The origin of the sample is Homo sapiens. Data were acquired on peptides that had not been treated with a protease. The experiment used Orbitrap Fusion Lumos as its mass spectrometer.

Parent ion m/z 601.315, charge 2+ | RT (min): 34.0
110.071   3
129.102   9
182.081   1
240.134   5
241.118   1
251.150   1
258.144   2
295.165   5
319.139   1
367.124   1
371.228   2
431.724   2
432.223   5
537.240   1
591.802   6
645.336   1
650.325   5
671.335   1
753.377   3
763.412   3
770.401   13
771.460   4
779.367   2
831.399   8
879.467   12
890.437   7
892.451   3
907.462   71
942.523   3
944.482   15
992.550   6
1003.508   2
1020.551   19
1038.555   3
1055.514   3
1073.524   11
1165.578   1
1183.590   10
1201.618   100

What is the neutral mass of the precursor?
Mass (neutral) 1200.615 Da, computed as (m/z − 1.00728) × 2.

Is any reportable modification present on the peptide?
None.

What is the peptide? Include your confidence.
KEIGENVHIY [secure, 99%]

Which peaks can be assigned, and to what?
imm(H) = 110.071, y1 = 182.081, b2-H2O = 240.134, b2-NH3 = 241.118, internal HI = 251.150, b2 = 258.144, y2 = 295.165, b3 = 371.228, y3 = 432.223, y5 = 645.336, b6 = 671.335, b7-NH3 = 753.377, b7 = 770.401, y7 = 831.399, a8 = 879.467, b8-NH3 = 890.437, b8 = 907.462, y8 = 944.482, a9 = 992.550, b9 = 1020.551, y9-H2O = 1055.514, y9 = 1073.524, p = 1201.618